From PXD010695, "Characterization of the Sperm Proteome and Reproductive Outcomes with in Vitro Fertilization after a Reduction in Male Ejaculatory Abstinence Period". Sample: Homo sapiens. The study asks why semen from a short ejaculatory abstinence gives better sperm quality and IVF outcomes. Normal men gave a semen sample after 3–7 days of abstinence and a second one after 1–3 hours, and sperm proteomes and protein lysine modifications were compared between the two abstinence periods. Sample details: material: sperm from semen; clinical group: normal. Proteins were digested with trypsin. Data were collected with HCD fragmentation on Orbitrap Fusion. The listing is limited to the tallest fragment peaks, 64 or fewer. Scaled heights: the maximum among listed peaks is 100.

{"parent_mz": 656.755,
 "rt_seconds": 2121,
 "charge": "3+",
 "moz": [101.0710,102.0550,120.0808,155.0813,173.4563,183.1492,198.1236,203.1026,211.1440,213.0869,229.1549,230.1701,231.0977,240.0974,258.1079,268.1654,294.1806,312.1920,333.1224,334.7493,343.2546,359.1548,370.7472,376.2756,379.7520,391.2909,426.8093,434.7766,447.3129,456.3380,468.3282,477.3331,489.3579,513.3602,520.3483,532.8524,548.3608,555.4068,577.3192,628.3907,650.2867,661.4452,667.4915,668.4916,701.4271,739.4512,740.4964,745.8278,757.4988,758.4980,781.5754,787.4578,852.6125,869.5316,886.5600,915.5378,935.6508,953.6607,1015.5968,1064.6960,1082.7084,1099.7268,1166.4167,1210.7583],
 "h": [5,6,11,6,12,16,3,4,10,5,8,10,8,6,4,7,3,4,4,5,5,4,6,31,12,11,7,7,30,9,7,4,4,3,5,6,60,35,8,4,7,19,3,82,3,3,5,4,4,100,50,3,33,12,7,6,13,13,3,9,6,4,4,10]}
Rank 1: (tmt)-LLVILATEQPLTAK(tmt) (confidence 99%)
Molecular formula: C86[13C]8H164N18[15N]2O24; Explained intensity: 80%; Taxon: Homo sapiens; Neutral mass: 1967.243 Da; Residues the ladder does not order: none
Ions assigned:
- Imm-Q, 101.0710
- Imm-E, 102.0550
- internal-PL-CO, 183.1492
- internal-TE-CO, 203.1026
- internal-PL, 211.1440
- internal-TE-H2O, 213.0869
- cleaved tag, 230.1701
- internal-TE, 231.0977
- internal-EQ-H2O, 240.0974
- internal-EQ, 258.1079
- internal-PLT-H2O, 294.1806
- internal-PLT, 312.1920
- b1, 343.2546
- internal-TEQ, 359.1548
- y5-H2O^2, 370.7472
- y1, 376.2756
- y5^2, 379.7520
- y6-H2O^2, 434.7766
- y2, 447.3129
- b2, 456.3380
- y3, 548.3608
- b3, 555.4068
- y4, 661.4452
- b4, 668.4916
- y5, 758.4980
- b5, 781.5754
- b6, 852.6125
- y6-NH3, 869.5316
- y6, 886.5600
- b7-H2O, 935.6508
- b7, 953.6607
- y7, 1015.5968
- b8-H2O, 1064.6960
- b8, 1082.7084
- b9, 1210.7583